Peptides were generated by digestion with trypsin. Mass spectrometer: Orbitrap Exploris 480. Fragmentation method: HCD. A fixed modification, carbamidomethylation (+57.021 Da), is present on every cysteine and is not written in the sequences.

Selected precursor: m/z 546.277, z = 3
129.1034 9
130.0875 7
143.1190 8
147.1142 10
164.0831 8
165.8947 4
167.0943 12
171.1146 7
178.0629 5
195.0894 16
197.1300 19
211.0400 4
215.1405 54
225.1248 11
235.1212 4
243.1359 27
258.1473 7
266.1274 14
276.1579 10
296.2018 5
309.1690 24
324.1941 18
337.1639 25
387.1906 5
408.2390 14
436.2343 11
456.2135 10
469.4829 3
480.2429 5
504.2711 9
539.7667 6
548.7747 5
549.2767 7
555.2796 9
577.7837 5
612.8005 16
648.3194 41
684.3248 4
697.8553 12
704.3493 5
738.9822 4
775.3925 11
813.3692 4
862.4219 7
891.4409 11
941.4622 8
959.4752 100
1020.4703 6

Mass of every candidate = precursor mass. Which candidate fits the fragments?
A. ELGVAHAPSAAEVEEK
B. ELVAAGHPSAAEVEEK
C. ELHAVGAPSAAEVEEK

B
How many b and y ions does each candidate match? 10 for A, 13 for B and 10 for C.

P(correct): 0.99
Assigned peaks: 129.1034 [y1-H2O]; 130.0875 [y1-NH3]; 143.1190 [int VA-CO]; 147.1142 [y1]; 167.0943 [int GH-CO]; 171.1146 [int VA]; 195.0894 [int GH]; 215.1405 [a2]; 225.1248 [b2-H2O]; 235.1212 [int HP]; 243.1359 [b2]; 258.1473 [y2-H2O]; 266.1274 [int AGH]; 276.1579 [y2]; 324.1941 [b3-H2O]; 337.1639 [int AAGH]; 387.1906 [y3-H2O]; 456.2135 [int PSAAE]; 480.2429 [y9^2]; 504.2711 [y4]; 539.7667 [y10-H2O^2]; 548.7747 [y10^2]; 555.2796 [int PSAAEV]; 612.8005 [y12^2]; 648.3194 [y13^2]; 697.8553 [y14^2]; 704.3493 [y6]; 775.3925 [y7]; 862.4219 [y8]; 941.4622 [y9-H2O]; 959.4752 [y9]